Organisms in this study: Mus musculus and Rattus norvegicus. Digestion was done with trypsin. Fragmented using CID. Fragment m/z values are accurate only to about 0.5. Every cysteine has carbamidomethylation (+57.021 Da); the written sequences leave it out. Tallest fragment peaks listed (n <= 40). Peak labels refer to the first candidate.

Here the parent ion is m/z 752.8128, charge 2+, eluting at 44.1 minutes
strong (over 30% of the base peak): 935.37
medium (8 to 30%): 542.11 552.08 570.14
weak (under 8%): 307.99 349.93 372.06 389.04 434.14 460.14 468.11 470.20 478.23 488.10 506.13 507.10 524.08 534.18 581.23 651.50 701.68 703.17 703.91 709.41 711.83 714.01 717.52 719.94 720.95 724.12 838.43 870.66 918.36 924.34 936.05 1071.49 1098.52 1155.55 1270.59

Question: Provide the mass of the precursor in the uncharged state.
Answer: By the relation M = (m/z − 1.00728) × 2, M is 1503.611 Da.

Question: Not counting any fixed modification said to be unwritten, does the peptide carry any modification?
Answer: Yes - oxidation on M2.

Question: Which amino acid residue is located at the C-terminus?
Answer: Arginine (R).

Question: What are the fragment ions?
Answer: 434.14 (y3), 581.23 (y4), 709.41 (y5), 838.43 (y6), 935.37 (y7), 1098.52 (y8), 1155.55 (y9), 1270.59 (y10), 349.93 (b3), 570.14 (b5), 924.34 (b8), 1071.49 (b9), 389.04 (b4-18), 552.08 (b5-18), 542.11 (a5)

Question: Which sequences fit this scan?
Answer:
1. SM[Oxidation]DGYPEQFCVR [firm, 99%]